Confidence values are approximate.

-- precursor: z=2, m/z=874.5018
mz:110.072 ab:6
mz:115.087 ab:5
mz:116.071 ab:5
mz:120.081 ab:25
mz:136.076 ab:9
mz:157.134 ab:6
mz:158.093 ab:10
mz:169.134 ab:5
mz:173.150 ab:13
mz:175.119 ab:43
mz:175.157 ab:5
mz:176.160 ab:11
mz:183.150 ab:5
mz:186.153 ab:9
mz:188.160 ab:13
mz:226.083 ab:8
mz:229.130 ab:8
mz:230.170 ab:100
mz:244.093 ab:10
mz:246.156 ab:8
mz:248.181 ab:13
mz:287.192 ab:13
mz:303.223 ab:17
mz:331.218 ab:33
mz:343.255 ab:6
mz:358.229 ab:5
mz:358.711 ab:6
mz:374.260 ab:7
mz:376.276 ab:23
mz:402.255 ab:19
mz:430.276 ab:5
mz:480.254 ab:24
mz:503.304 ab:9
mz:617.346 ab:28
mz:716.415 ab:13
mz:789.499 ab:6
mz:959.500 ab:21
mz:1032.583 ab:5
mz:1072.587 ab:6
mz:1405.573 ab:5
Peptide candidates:
1. [TMT6plex]-TATNVNELFVAIAR 0.99
Modified residues: a TMT 6/10/11-plex tag on the N-terminus | Chemical formula: C75[13C]4H131N20[15N]O23 | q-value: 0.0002 | From protein: GTP-binding protein (Rab5b-2, R1BU11) | Position in protein: 160-173 | Taxon: Emiliania huxleyi | Observed mass: 1746.989 Da | Stretches of unproven order: N6-E7, F9-V10, A11-I12
Fragment annotation: 230.170 -> tag ion; 175.119 -> y1; 331.218 -> b1; 617.346 -> b4; 120.081 -> F immonium; 959.500 -> b7; 402.255 -> b2; 303.223 -> a1; 716.415 -> b5; 244.093 -> internal-NE; 158.093 -> y1-NH3; 503.304 -> b3; 226.083 -> internal-NE-H2O; 246.156 -> y2; 229.130 -> y2-NH3; 374.260 -> a2; 1072.587 -> b8; 789.499 -> y7; 1032.583 -> y9; 430.276 -> y4

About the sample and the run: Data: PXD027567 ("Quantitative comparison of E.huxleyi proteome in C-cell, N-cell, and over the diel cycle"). Organism(s): Emiliania huxleyi. The digest was prepared with trypsin. The instrument was Q Exactive HF, and the fragmentation method was HCD.